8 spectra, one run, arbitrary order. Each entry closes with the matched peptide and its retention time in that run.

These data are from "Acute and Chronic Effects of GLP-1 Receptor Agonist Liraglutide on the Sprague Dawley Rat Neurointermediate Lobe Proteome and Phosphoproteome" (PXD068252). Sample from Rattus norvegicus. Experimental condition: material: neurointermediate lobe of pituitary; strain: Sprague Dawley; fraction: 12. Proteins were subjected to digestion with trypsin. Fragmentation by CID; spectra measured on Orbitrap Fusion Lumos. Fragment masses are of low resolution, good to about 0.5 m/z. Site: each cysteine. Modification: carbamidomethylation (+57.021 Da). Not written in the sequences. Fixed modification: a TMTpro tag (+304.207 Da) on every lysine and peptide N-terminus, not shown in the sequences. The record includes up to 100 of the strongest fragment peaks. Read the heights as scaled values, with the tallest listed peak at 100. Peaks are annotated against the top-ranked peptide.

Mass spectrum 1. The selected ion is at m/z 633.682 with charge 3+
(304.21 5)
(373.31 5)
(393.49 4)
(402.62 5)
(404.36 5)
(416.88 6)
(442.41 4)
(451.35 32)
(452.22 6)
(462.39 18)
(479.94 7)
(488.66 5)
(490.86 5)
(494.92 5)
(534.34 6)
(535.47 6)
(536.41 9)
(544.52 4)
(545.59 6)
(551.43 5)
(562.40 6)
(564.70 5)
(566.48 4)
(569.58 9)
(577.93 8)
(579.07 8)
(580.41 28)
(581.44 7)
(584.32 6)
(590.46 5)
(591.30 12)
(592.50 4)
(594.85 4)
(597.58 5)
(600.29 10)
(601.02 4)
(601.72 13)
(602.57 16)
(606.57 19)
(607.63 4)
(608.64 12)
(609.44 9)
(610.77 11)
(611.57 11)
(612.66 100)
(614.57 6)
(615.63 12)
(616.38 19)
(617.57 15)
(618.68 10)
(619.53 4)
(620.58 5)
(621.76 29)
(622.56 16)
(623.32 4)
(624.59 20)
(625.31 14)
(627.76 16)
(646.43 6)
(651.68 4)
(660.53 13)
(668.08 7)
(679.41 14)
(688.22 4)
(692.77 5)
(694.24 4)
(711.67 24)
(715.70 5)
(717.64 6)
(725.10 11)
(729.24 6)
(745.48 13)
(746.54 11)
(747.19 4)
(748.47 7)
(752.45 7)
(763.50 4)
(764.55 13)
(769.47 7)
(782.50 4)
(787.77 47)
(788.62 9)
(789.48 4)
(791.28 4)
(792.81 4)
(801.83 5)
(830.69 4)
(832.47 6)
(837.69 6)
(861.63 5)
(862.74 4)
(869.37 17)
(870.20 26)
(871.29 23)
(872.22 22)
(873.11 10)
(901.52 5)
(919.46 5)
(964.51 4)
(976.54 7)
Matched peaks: {"y1": 451.35, "y2": 580.41, "y3": 679.41, "y5(2+)": 462.39, "y8(2+)": 577.93, "b1": 404.36, "b2": 551.43, "b4": 745.48, "b5": 832.47, "b6": 919.46, "b7": 976.54, "b9(2+)": 610.77, "b10(2+)": 660.53, "b11(2+)": 725.10, "parent-18(3+)": 627.76, "y1 13C": 452.22, "y2 13C": 581.44}
Peptide call: VFGHSSGPM(+15.99)VEK (0.99)
tR = 54.9 min

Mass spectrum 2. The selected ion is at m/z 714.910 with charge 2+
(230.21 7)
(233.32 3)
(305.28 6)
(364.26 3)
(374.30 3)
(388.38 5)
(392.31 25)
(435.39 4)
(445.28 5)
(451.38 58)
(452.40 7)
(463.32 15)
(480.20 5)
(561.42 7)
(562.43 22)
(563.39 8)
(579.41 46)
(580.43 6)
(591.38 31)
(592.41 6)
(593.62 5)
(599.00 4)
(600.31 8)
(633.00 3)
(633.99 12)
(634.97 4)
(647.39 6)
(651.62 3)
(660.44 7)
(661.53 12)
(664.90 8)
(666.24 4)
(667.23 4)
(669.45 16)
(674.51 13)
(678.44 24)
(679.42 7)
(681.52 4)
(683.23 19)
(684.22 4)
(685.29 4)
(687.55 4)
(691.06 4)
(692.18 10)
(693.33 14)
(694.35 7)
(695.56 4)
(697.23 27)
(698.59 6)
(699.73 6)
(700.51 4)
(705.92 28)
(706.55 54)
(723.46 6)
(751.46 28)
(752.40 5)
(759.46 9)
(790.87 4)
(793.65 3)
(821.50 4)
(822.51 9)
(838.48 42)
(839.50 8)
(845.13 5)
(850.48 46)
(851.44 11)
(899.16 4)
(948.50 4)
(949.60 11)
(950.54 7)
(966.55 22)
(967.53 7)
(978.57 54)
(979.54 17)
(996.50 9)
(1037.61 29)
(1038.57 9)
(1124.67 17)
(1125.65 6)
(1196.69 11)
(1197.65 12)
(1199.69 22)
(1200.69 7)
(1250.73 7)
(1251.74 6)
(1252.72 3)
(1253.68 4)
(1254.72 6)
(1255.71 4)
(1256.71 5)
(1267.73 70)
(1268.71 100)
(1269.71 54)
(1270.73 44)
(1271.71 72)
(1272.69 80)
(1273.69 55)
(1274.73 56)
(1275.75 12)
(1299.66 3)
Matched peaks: {"y1": 451.38, "y2": 579.41, "y3": 678.44, "y4": 838.48, "y5": 966.55, "y6": 1037.61, "b1": 392.31, "b2": 463.32, "b3": 591.38, "b4": 751.46, "b5": 850.48, "b6": 978.57, "y2-18": 561.42, "y2-17": 562.43, "y3-18": 660.44, "y3-17": 661.53, "y4-17": 821.50, "y5-17": 949.60, "b2-18": 445.28, "a1": 364.26, "a2": 435.39, "a4": 723.46, "a5": 822.51, "parent-18(2+)": 705.92, "y1 13C": 452.40, "y2 13C": 580.43, "b3 13C": 592.41, "y3 13C": 679.42, "b4 13C": 752.40, "y4 13C": 839.50, "b5 13C": 851.44, "y5 13C": 967.53, "b6 13C": 979.54, "y6 13C": 1038.57}
Peptide call: SAQCVQK (0.99)
tR = 31.9 min

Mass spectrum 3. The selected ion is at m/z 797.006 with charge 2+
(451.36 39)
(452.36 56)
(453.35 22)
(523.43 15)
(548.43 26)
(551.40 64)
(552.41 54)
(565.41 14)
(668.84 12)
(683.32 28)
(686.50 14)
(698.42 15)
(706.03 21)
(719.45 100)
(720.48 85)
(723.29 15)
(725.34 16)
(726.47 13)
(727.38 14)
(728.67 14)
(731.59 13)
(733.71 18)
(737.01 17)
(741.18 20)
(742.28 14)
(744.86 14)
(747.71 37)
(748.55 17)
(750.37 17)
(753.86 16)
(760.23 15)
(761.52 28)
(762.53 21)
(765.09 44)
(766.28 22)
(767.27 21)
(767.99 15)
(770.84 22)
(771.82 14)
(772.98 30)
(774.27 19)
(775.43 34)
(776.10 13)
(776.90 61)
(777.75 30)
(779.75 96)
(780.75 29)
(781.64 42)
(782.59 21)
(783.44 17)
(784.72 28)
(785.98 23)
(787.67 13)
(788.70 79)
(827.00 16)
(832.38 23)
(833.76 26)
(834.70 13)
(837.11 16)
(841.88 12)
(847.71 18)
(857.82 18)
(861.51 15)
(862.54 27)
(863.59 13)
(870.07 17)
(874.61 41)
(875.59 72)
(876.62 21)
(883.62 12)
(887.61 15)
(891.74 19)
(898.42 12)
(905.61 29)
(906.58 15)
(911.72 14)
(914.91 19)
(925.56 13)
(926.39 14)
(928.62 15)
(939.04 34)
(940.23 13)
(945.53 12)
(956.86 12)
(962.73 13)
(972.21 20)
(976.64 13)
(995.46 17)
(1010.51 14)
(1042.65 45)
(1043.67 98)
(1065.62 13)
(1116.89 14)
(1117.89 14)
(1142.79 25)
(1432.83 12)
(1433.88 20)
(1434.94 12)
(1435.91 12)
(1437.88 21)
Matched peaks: {"y1": 451.36, "y2": 565.41, "y4": 719.45, "y6": 945.53, "y7": 1042.65, "b1": 452.36, "b2": 551.40, "b4": 761.52, "b5": 874.61, "b8": 1142.79, "y6-17": 928.62, "a2": 523.43, "b1 13C": 453.35}
Peptide call: FVPLLPGNK (0.99)
tR = 96.4 min

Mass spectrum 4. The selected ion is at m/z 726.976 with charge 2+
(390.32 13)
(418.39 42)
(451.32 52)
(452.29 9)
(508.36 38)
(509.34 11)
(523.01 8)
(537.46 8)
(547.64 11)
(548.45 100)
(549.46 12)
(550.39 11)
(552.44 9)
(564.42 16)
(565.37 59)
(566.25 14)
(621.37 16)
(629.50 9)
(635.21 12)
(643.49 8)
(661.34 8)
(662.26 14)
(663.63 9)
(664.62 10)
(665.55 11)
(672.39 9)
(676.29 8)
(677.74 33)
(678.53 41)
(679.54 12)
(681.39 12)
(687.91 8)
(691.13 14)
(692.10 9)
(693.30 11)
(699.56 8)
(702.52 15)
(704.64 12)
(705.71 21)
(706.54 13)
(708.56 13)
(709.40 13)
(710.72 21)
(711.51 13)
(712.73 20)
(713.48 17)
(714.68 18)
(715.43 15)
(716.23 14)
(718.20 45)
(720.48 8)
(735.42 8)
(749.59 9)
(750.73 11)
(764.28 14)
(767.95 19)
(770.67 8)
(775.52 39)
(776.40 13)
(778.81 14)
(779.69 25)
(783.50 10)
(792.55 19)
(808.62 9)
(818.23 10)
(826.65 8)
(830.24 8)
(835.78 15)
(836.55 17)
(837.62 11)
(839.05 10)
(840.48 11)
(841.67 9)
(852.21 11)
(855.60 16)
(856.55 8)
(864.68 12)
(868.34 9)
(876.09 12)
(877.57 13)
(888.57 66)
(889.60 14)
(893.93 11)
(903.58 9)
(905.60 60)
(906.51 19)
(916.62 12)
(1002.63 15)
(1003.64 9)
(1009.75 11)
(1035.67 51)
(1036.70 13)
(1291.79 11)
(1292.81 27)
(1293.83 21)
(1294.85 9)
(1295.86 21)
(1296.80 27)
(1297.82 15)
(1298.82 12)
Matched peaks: {"y1": 451.32, "y2": 548.45, "y3": 661.34, "y5": 775.52, "y6": 888.57, "y7": 1035.67, "b1": 418.39, "b2": 565.37, "b3": 678.53, "b4": 735.42, "b5": 792.55, "b6": 905.60, "b7": 1002.63, "y3-18": 643.49, "a1": 390.32, "a2": 537.46, "parent-18(2+)": 718.20, "y1 13C": 452.29, "y2 13C": 549.46, "b2 13C": 566.25, "b3 13C": 679.54, "y5 13C": 776.40, "y6 13C": 889.60, "b6 13C": 906.51, "b7 13C": 1003.64, "y7 13C": 1036.70}
Peptide call: LFIGGIPK (0.99)
tR = 96.7 min

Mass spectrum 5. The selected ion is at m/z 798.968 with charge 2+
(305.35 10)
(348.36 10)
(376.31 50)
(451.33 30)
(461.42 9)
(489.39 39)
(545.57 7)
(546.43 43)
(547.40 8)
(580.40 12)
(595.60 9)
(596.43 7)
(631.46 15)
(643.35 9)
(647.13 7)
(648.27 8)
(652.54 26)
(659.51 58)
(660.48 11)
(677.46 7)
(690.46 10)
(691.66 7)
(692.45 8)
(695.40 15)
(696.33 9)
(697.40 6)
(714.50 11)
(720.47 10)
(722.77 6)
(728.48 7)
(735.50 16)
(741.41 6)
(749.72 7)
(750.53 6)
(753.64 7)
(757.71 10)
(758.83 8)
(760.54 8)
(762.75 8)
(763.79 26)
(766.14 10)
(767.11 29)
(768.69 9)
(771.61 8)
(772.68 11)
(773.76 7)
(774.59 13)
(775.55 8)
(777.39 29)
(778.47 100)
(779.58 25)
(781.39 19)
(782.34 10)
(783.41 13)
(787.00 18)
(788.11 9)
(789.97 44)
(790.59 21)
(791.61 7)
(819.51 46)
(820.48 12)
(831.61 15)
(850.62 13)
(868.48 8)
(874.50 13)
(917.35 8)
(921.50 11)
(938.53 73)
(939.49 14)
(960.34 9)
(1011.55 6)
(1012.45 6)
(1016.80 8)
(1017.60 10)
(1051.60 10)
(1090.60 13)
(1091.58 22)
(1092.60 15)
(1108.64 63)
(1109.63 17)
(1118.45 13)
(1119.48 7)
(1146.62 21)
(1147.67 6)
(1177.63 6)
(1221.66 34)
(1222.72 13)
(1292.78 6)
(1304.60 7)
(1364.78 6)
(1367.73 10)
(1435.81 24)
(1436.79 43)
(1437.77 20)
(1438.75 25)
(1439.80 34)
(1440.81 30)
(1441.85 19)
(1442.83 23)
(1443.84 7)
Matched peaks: {"y1": 451.33, "y2": 580.40, "y4": 778.47, "y5": 938.53, "y6": 1051.60, "y7": 1108.64, "y8": 1221.66, "b1": 376.31, "b2": 489.39, "b3": 546.43, "b4": 659.51, "b5": 819.51, "b7": 1017.60, "b8": 1146.62, "y4-18": 760.54, "y5-17": 921.50, "y7-18": 1090.60, "y7-17": 1091.58, "a1": 348.36, "a2": 461.42, "a4": 631.46, "parent-18(2+)": 789.97, "b3 13C": 547.40, "b4 13C": 660.48, "y4 13C": 779.58, "b5 13C": 820.48, "y5 13C": 939.49, "y7-17 13C": 1092.60, "y7 13C": 1109.63, "b8 13C": 1147.67, "y8 13C": 1222.72}
Peptide call: AIGICPTEK (0.99)
tR = 69.3 min

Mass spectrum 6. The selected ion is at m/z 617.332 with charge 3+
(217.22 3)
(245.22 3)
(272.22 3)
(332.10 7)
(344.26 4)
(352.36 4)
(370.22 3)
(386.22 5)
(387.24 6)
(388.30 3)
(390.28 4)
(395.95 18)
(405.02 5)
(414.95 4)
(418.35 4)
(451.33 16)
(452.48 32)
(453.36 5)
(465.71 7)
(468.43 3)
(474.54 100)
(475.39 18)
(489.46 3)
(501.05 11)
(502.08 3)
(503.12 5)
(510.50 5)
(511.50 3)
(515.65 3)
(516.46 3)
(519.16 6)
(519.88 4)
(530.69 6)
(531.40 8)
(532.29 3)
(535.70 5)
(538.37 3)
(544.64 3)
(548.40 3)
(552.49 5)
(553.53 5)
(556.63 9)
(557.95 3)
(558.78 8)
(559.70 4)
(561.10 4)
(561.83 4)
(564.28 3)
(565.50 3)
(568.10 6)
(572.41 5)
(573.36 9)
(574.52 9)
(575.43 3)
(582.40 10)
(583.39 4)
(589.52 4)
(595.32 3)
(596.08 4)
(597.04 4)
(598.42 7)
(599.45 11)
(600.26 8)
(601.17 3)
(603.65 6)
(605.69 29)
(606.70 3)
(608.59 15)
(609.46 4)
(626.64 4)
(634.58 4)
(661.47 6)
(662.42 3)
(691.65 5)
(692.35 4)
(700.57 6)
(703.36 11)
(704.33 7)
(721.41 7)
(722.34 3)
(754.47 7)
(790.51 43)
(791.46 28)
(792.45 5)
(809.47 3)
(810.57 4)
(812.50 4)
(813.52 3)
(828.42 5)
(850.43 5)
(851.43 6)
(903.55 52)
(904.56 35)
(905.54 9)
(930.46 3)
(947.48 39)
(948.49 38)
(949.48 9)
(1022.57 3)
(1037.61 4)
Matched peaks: {"y3": 390.28, "y6": 703.36, "y7": 850.43, "y8": 947.48, "y8(2+)": 474.54, "y10(2+)": 595.32, "b3": 661.47, "b4": 790.51, "b4(2+)": 395.95, "b5": 903.55, "b5(2+)": 452.48, "b6(2+)": 501.05, "b3 13C": 662.42, "b4 13C": 791.46, "b5 13C": 904.56}
Peptide call: GIWELPFSPENTR (0.99)
tR = 108.1 min

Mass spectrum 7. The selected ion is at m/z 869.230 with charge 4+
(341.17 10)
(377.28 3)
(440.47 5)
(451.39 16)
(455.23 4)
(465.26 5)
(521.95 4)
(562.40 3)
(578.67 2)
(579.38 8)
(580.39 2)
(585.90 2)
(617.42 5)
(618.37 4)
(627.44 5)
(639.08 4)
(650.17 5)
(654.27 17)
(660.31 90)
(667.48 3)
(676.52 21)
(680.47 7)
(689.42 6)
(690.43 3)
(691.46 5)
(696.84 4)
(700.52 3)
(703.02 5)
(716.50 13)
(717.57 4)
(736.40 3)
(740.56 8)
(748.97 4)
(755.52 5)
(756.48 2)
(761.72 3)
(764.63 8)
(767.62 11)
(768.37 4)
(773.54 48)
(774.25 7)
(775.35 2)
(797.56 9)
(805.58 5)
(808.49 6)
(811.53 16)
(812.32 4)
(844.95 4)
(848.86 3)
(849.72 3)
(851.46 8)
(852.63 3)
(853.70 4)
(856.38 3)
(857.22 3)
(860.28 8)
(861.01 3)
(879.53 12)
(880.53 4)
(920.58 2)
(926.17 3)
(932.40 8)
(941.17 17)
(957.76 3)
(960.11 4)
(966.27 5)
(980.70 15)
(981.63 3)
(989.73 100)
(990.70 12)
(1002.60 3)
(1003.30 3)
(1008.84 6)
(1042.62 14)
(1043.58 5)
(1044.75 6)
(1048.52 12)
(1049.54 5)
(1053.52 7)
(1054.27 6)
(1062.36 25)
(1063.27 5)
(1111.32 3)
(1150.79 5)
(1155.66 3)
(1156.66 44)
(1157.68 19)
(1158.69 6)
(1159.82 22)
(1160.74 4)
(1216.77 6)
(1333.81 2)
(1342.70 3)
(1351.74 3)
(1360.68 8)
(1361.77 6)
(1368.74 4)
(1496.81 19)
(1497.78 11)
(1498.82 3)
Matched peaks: {"y1": 451.39, "y2": 579.38, "y3": 680.47, "y5": 808.49, "y10(2+)": 676.52, "y12(2+)": 941.17, "y13(2+)": 989.73, "y13(3+)": 660.31, "y16(2+)": 1159.82, "y16(3+)": 773.54, "y17(2+)": 1216.77, "y17(3+)": 811.53, "b3": 617.42, "b4": 716.50, "b5": 879.53, "b6": 1042.62, "b7": 1156.66, "b9": 1368.74, "b10": 1496.81, "b11(2+)": 797.56, "b13(2+)": 1062.36, "y2-17": 562.40, "y13-18(2+)": 980.70, "a5": 851.46, "y2 13C": 580.39, "b4 13C": 717.57, "b5 13C": 880.53, "b6 13C": 1043.58, "b7 13C": 1157.68, "b10 13C": 1497.78}
Peptide call: AIQVYYNPDQPPKPGM(+15.99)IEGATQK (0.98)
tR = 86.6 min

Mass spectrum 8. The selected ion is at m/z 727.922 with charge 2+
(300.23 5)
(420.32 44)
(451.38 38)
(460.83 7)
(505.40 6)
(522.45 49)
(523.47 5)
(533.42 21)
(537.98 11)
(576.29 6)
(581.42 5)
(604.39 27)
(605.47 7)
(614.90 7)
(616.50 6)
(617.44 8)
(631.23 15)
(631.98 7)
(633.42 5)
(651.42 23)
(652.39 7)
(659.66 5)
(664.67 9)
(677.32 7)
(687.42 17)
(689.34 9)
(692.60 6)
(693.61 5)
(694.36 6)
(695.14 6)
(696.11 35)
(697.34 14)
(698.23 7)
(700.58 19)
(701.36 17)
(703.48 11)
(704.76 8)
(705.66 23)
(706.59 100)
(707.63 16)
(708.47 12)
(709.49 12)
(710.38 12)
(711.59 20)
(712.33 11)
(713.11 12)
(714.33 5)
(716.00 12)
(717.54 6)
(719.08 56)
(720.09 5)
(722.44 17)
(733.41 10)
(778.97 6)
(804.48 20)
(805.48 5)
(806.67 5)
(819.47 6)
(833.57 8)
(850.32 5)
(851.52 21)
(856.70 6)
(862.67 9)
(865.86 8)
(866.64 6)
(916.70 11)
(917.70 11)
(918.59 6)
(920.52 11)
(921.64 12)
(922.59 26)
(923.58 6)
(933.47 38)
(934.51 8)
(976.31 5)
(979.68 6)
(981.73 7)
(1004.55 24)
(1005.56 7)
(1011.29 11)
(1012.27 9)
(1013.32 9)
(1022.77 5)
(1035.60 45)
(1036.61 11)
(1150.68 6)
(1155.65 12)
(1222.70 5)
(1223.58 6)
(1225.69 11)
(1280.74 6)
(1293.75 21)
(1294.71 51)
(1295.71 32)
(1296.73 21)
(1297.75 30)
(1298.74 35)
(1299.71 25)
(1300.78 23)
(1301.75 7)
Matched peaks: {"y1": 451.38, "y2": 522.45, "y3": 651.42, "y4": 722.44, "y5": 851.52, "y6": 922.59, "y7": 1035.60, "b1": 420.32, "b2": 533.42, "b3": 604.39, "b4": 733.41, "b5": 804.48, "b6": 933.47, "b7": 1004.55, "y3-18": 633.42, "y5-18": 833.57, "parent-18(2+)": 719.08, "y2 13C": 523.47, "b3 13C": 605.47, "y3 13C": 652.39, "b5 13C": 805.48, "y6 13C": 923.58, "b6 13C": 934.51, "b7 13C": 1005.56, "y7 13C": 1036.61}
Peptide call: DLAEAEAK (0.99)
tR = 56.8 min